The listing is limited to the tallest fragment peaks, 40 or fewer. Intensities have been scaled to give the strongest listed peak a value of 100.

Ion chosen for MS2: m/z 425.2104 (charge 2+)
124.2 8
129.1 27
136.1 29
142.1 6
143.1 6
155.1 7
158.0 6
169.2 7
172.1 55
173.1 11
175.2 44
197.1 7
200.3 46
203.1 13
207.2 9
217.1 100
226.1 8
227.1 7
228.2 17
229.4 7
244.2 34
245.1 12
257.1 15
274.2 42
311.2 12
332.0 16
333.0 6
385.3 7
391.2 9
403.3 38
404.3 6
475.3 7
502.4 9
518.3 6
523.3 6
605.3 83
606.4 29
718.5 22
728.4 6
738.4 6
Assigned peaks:
  175.2 y1
  274.2 y2
  403.3 y3
  518.3 y4
  605.3 y5
  718.5 y6
  332.0 b3
  158.0 y1-NH3
  257.1 y2-NH3
  385.3 y3-H2O
  217.1 a2
  404.3 y3 M+1
  606.4 y5 M+1
Putative peptide: MLSDEVR (0.99)
Calculated mass: 848.4062 Da | Explained intensity: 52% | Cleavages seen: 6 of 6 | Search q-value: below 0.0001 | Taxon: Mycolicibacterium smegmatis | Stretches of unproven order: none

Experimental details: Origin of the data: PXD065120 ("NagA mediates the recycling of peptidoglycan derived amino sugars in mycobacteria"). Source species: Mycolicibacterium smegmatis. Conditions of this sample: material: whole cells; medium: Middlebrook 7H9; time: mid-exponential phase (OD600 0.8); genotype: wild type. The proteins were cleaved with trypsin. MS/MS acquired on Orbitrap Fusion. Fragment tolerance: 0.5 m/z.